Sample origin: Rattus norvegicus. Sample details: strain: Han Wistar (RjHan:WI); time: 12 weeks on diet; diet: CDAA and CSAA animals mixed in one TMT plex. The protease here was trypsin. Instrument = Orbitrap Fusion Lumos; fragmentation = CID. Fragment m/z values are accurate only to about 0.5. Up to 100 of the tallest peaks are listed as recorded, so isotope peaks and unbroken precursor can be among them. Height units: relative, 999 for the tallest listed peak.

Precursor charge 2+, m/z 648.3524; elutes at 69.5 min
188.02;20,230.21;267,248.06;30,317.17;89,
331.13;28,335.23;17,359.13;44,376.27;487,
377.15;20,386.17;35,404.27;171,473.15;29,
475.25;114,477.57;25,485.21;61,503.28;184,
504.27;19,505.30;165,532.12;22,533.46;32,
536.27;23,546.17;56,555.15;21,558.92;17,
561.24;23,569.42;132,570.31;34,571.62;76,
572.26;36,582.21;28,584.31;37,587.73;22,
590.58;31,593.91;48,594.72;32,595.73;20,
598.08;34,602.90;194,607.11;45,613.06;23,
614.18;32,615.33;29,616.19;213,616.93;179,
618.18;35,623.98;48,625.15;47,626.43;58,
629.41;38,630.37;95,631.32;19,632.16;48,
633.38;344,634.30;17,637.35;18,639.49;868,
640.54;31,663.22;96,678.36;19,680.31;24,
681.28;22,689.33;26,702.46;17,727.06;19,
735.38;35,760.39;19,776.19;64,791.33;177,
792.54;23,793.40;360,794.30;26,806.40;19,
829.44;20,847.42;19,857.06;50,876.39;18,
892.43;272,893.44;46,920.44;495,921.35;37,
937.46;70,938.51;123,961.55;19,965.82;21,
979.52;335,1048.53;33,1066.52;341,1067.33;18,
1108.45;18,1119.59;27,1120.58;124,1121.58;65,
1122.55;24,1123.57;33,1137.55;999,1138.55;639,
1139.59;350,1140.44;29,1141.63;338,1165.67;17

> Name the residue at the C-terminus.
Lysine, symbol K.

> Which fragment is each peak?
ion	m/z
b1	317.17
y1 or a2	376.27
b2-H2O	386.17
b2	404.27
a3	475.25
b3-H2O	485.21
b3	503.28
b3 isotope	504.27
y2	505.30
y3	633.38
y3 isotope	634.30
p-H2O^2+	639.49
b4	663.22
b5	791.33
y4	793.40
y4 isotope	794.30
y5	892.43
y5 isotope	893.44
b6	920.44
b6 isotope	921.35
y6	979.52

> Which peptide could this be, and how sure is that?
(tmt)-SSVC(cam)QEK(tmt)
Estimated confidence: 99%
Alternative assignments: none found

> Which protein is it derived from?
Ectonucleotide pyrophosphatase/phosphodiesterase family member 1 (Enpp1, Q924C3), residues 163 to 169 (shared; other genes: 1).

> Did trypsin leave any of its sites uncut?
Missed sites: 0.

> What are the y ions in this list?
y2, y3, y4, y5 and y6.

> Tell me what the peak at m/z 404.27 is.
Peak m/z 404.27 -> b2: the first 2 residues (SS), charge 1+.